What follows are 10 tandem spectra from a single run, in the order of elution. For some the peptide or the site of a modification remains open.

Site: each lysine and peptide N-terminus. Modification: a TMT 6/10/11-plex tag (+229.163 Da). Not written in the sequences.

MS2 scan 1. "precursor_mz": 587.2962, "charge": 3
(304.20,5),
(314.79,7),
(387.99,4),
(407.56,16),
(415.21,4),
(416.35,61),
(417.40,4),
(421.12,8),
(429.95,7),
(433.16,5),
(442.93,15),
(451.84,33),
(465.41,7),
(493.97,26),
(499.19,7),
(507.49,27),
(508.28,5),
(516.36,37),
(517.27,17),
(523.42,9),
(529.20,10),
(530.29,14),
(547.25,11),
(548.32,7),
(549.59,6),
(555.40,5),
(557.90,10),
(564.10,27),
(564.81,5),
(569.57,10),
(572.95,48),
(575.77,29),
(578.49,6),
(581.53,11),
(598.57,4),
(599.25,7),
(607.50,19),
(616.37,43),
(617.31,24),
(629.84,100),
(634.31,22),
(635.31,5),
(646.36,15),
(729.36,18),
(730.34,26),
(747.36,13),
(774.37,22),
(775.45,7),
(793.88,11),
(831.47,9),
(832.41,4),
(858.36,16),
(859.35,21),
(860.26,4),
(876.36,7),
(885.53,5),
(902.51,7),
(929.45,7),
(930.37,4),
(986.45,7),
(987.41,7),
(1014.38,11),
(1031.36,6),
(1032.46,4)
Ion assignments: y(2) at 304.20; y(3) at 433.16; y(4) at 547.25; y(5) at 616.37; y(6) at 729.36; y(7) at 858.36; y(7)^2 at 429.95; y(8) at 929.45; y(8)^2 at 465.41; y(9) at 986.45; y(9)^2 at 493.97; y(10)^2 at 557.90; b(2) at 416.35; b(4) at 646.36; b(5) at 774.37; b(6) at 831.47; b(7) at 902.51; b(7)^2 at 451.84; b(8)^2 at 516.36; b(9)^2 at 572.95; b(10)^2 at 607.50; b(13)^2 at 793.88; y(3)-H2O at 415.21; y(4)-H2O at 529.20; y(4)-NH3 at 530.29; y(5)-NH3 at 599.25; b(7)-H2O^2 at 442.93; b(8)-H2O^2 at 507.49; p-H2O^3 at 581.53; b(2) iso1 at 417.40; b(5) iso1 at 775.45; b(6) iso1 at 832.41; y(8) iso1 at 930.37
Candidate: SVTEQGAELS(-18.01)NEER
Conf.: moderate, 75%
Other candidates: SVTEQGAE(-18.01)LSNEER (very low, 15%); none of these (very low, 10%)

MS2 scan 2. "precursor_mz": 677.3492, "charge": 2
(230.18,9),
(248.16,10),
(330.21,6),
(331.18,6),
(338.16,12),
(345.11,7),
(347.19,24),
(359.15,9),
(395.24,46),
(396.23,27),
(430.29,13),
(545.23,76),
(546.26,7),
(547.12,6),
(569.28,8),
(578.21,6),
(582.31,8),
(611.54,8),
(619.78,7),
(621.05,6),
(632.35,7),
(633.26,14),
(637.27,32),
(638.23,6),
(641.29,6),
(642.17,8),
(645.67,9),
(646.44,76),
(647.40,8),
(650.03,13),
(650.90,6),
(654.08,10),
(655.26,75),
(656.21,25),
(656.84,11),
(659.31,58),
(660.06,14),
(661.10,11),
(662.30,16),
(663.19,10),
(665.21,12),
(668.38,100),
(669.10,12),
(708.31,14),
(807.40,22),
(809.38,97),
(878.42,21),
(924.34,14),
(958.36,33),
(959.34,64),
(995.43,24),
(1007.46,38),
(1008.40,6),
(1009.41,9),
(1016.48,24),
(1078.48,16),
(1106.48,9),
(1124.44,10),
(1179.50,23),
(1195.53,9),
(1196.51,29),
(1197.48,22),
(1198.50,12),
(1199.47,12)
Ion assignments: y(3) at 347.19; y(6) at 646.44; y(7) at 809.38; y(8) at 924.34; y(9) at 995.43; b(1) at 359.15; b(2) at 430.29; b(3) at 545.23; b(4) at 708.31; b(5) at 807.40; b(6) at 878.42; b(7) at 1007.46; b(8) at 1078.48; b(9) at 1179.50; y(3)-NH3 at 330.21; a(1) at 331.18; p-H2O^2 at 668.38; b(3) iso1 at 546.26; y(6) iso1 at 647.40; b(7) iso1 at 1008.40
Candidate: EADYVAQ(+0.98)ATR
Conf.: very high, 99%
Elemental formula: C55[13C]4H93N14[15N]O21
Mass error: +4.7 ppm
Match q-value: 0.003

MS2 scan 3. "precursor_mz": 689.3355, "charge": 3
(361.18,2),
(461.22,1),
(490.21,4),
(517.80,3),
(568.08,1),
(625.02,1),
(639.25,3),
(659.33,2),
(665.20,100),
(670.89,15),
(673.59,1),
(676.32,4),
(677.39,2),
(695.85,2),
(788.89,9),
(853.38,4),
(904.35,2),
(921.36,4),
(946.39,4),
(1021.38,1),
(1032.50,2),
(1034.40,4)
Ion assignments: y(2) at 361.18; y(3) at 490.21; y(4) at 676.32; y(7) at 1032.50; b(6) at 921.36; b(7) at 1034.40; b(7)^2 at 517.80; b(9)^2 at 639.25; b(10)^2 at 695.85; b(11)^2 at 788.89; b(12)^2 at 853.38; b(13)^2 at 946.39; y(4)-NH3 at 659.33; y(4) iso1 at 677.39
Candidate: M(+15.99)TDQEAIQDLWQ(+0.98)WR
Conf.: very high, 98%
Elemental formula: C88[13C]4H137N22[15N]O29S
Mass error: +3.3 ppm
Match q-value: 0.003

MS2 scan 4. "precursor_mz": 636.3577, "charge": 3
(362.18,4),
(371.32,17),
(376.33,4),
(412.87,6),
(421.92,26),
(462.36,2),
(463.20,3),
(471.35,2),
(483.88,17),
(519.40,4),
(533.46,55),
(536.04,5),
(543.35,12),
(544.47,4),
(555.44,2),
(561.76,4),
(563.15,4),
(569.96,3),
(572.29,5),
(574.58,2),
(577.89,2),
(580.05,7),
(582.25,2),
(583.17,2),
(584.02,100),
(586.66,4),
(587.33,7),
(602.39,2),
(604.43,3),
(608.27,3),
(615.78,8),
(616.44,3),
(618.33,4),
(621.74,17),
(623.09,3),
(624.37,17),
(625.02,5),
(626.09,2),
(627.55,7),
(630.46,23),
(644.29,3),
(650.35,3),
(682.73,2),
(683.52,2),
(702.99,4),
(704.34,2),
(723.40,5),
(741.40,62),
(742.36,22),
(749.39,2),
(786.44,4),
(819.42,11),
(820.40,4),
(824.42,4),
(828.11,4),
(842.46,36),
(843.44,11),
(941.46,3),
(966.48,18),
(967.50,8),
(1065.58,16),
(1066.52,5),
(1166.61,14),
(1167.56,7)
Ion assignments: y(5) at 543.35; y(6) at 644.29; y(7) at 741.40; y(7)^2 at 371.32; y(8) at 842.46; y(8)^2 at 421.92; y(9) at 941.46; y(9)^2 at 471.35; y(11)^2 at 602.39; b(4) at 704.34; b(5) at 819.42; b(6) at 966.48; b(6)^2 at 483.88; b(7) at 1065.58; b(7)^2 at 533.46; b(8) at 1166.61; b(8)^2 at 584.02; p-H2O^3 at 630.46; y(5) iso1 at 544.47; y(7) iso1 at 742.36; b(5) iso1 at 820.40; y(8) iso1 at 843.44; b(6) iso1 at 967.50; b(7) iso1 at 1066.52; b(8) iso1 at 1167.56
Candidate: VM(+31.99)VLDFVTPTPLGTR
Conf.: high, 85%
Other candidates: none of these (very low, 15%)
Elemental formula: C83[13C]4H144N19[15N]O25S
Mass error: +4.0 ppm
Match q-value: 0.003

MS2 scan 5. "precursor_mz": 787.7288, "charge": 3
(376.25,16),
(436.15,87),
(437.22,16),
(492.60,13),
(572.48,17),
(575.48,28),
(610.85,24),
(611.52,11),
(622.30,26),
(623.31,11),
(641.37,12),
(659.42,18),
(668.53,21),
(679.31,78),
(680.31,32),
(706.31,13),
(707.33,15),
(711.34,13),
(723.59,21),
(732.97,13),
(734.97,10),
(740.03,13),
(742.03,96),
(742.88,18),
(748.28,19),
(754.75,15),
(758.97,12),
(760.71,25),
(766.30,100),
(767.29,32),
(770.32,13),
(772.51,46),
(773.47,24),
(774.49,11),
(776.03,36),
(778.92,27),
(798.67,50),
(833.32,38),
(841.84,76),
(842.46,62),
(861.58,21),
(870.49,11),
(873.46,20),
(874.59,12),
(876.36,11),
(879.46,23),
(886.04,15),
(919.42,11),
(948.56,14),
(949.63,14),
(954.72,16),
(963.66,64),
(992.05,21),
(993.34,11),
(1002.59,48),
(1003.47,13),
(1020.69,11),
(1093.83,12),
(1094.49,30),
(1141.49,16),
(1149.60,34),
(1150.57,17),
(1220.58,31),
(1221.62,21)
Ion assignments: y(4) at 436.15; y(6) at 622.30; y(7) at 679.31; y(8) at 766.30; y(9) at 879.46; y(11) at 1141.49; b(4) at 572.48; b(5) at 659.42; b(6) at 772.51; b(7) at 873.46; b(9) at 1149.60; b(10) at 1220.58; b(10)^2 at 610.85; b(11)^2 at 668.53; b(12)^2 at 742.03; b(13)^2 at 798.67; b(14)^2 at 841.84; b(15)^2 at 870.49; b(17)^2 at 963.66; b(18)^2 at 992.05; b(19)^2 at 1020.69; b(20)^2 at 1094.49; y(8)-H2O at 748.28; b(5)-H2O at 641.37; b(12)-H2O^2 at 732.97; b(15)-H2O^2 at 861.58; b(8) or y(19)^2 at 1002.59; y(4) iso1 at 437.22; y(6) iso1 at 623.31; y(8) iso1 at 767.29; b(6) iso1 at 773.47; b(7) iso1 at 874.59; b(9) iso1 at 1150.57; b(10) iso1 at 1221.62
Candidate: AGTLSITEFADM(+15.99)LSGN(+0.98)AGGFR
Conf.: high, 90%
Elemental formula: C99[13C]4H162N25[15N]O35S
Mass error: +5.3 ppm
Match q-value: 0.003

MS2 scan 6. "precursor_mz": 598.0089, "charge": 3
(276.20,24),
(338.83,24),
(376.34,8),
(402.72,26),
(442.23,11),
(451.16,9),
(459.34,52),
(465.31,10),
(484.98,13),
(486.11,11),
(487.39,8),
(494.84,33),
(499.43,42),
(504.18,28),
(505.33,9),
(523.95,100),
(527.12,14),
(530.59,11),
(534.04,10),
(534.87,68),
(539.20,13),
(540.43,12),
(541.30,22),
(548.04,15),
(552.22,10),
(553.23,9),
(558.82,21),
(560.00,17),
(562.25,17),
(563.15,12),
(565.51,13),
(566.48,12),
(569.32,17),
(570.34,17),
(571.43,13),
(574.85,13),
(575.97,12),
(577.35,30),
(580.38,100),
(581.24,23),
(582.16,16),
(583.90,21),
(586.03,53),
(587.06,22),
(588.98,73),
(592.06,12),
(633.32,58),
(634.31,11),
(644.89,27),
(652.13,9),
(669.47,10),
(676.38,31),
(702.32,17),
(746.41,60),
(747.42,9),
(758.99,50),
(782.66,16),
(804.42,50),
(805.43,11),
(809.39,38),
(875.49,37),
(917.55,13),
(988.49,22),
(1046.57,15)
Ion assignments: y(2) at 276.20; y(4) at 504.18; y(5) at 633.32; y(7) at 875.49; y(8) at 988.49; y(8)^2 at 494.84; y(9)^2 at 558.82; b(3) at 577.35; b(4) at 676.38; b(5) at 804.42; b(6) at 917.55; b(6)^2 at 459.34; b(7) at 1046.57; b(7)^2 at 523.95; b(8)^2 at 580.38; b(9)^2 at 644.89; b(10)^2 at 702.32; b(11)^2 at 758.99; b(12)^2 at 809.39; y(6) or y(12)^2 at 746.41; p-H2O^3 at 592.06; y(4) iso1 at 505.33; y(5) iso1 at 634.31; b(5) iso1 at 805.43
Candidate: AYIVQLQ(+0.98)IEDLTR
Conf.: very high, 99%
Elemental formula: C78[13C]4H135N18[15N]O25
Mass error: +3.8 ppm
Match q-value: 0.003

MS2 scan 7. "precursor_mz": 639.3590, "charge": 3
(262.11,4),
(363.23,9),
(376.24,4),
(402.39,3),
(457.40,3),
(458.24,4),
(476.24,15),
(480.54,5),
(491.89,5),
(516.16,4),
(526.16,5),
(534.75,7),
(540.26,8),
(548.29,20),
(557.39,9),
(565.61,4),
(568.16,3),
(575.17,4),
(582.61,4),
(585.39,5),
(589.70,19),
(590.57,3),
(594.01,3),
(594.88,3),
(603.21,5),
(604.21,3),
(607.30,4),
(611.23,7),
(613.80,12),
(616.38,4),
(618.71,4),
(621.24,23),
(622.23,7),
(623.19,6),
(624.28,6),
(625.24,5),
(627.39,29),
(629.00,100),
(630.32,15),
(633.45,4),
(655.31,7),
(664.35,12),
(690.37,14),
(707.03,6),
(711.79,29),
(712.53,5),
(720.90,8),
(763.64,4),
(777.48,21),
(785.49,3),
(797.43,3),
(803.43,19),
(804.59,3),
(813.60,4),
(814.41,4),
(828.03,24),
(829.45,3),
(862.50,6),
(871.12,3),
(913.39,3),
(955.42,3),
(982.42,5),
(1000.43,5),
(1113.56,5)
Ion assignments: y(2) at 262.11; y(3) at 363.23; y(4) at 476.24; y(6) at 690.37; y(7) at 803.43; b(4) at 540.26; b(5) at 655.31; b(7) at 913.39; b(8) at 1000.43; b(9) at 1113.56; b(9)^2 at 557.39; b(10)^2 at 613.80; b(11)^2 at 664.35; b(12)^2 at 720.90; b(13)^2 at 777.48; b(14)^2 at 828.03; y(4)-H2O at 458.24; y(7)-H2O at 785.49; b(8)-H2O at 982.42; b(9)-H2O^2 at 548.29; b(12)-H2O^2 at 711.79; a(5) at 627.39; y(7) iso1 at 804.59
Candidate: GLGT(-18.01)DEESILTLLTSR
Conf.: low, 40%
Other candidates: GLGTD(-18.01)EESILTLLTSR (very low, 30%); GLGTDE(-18.01)ESILTLLTSR (very low, 15%); none of these (very low, 15%)

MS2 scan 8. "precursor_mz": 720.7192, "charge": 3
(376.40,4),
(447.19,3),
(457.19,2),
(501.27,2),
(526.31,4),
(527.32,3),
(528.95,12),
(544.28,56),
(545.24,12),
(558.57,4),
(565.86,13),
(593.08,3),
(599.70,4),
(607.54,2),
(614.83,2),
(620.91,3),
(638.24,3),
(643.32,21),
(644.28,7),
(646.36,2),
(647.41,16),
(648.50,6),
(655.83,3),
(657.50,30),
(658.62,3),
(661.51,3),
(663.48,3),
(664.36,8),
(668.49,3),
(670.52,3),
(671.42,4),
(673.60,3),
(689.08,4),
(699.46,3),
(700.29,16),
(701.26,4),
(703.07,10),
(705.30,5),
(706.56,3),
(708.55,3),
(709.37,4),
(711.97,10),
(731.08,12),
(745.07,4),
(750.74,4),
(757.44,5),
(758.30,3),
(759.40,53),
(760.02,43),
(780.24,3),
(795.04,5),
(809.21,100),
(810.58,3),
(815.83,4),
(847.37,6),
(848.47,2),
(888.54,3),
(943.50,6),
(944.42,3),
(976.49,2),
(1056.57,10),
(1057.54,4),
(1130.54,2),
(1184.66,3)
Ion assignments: y(3) at 447.19; y(4) at 544.28; y(5) at 643.32; y(6) at 700.29; y(7) at 847.37; y(8) at 976.49; b(5) at 757.44; b(6) at 943.50; b(7) at 1056.57; b(7)^2 at 528.95; b(8) at 1184.66; b(9)^2 at 657.50; b(10)^2 at 731.08; b(11)^2 at 759.40; b(12)^2 at 809.21; y(4) iso1 at 545.24; y(5) iso1 at 644.28; y(6) iso1 at 701.26; b(5) iso1 at 758.30; b(6) iso1 at 944.42; b(7) iso1 at 1057.54
Candidate: LALTEWLQEFGVPHQY
Conf.: very high, 99%
Elemental formula: C100[13C]4H151N22[15N]O27
Mass error: +4.8 ppm

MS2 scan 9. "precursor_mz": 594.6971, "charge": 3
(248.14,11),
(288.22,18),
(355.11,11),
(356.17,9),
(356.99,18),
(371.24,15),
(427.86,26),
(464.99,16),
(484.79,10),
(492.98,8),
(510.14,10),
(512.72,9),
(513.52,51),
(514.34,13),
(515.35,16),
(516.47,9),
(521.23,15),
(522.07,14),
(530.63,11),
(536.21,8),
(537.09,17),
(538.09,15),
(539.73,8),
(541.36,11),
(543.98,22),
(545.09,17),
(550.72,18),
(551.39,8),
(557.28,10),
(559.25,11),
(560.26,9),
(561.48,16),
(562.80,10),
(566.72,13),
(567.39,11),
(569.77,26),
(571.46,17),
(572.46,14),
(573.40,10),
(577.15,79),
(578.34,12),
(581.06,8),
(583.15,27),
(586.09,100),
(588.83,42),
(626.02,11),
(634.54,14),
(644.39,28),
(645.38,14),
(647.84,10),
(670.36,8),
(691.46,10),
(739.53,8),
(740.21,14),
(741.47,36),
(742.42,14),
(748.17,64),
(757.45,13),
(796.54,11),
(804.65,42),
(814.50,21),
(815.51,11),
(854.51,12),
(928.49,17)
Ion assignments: y(2) at 288.22; y(4) at 515.35; y(5) at 644.39; y(6) at 757.45; y(7) at 814.50; y(8) at 928.49; y(8)^2 at 464.99; y(9)^2 at 521.23; b(3) at 571.46; b(4) at 670.36; b(5) at 741.47; b(6) at 854.51; b(7)^2 at 484.79; b(8)^2 at 513.52; b(10)^2 at 634.54; b(11)^2 at 691.46; b(12)^2 at 748.17; b(13)^2 at 804.65; p-H2O^3 at 588.83; y(5) iso1 at 645.38; b(5) iso1 at 742.42; y(7) iso1 at 815.51
Candidate: IVQ(+0.98)VALNGLENILR
Conf.: high, 95%
Elemental formula: C77[13C]4H141N20[15N]O23
Mass error: +4.5 ppm
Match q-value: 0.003

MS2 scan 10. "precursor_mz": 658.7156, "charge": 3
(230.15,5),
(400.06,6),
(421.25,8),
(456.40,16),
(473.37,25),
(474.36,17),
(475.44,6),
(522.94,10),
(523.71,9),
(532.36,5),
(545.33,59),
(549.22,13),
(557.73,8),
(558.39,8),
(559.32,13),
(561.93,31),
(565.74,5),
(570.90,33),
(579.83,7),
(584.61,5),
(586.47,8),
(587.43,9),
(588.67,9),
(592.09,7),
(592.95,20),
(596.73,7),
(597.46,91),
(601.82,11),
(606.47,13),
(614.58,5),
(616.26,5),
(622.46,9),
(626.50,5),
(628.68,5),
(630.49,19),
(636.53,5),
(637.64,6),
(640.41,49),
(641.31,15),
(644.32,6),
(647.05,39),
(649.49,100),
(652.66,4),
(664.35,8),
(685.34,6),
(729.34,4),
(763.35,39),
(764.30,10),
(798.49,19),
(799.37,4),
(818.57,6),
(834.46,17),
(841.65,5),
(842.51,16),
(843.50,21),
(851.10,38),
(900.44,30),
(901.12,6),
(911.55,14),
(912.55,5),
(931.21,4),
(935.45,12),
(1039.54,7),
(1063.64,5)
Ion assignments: y(3) at 421.25; y(4) at 549.22; y(5) at 664.35; y(6) at 763.35; y(7) at 834.46; y(8) at 935.45; y(9) at 1063.64; y(10)^2 at 588.67; b(4) at 685.34; b(5) at 798.49; b(6) at 911.55; b(6)^2 at 456.40; b(7) at 1039.54; b(8)^2 at 570.90; b(9)^2 at 606.47; b(13)^2 at 851.10; b(14)^2 at 900.44; y(10)-H2O^2 at 579.83; b(8)-H2O^2 at 561.93; b(9)-H2O^2 at 597.46; b(10)-H2O^2 at 647.05; y(6) iso1 at 764.30; b(5) iso1 at 799.37; b(6) iso1 at 912.55
Candidate: LVQN(+0.98)IIQTAVDQFVR
Conf.: high, 85%
Other candidates: LVQ(+0.98)NIIQTAVDQFVR (very low, 15%)
Elemental formula: C86[13C]4H149N22[15N]O26
Mass error: +5.1 ppm

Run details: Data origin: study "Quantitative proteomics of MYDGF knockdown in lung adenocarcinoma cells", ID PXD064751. Sample organism: Homo sapiens. The protease here was trypsin. Mass spectrometer Orbitrap Fusion Lumos, fragmentation CID. MS2 resolution: low (0.5 m/z tolerance).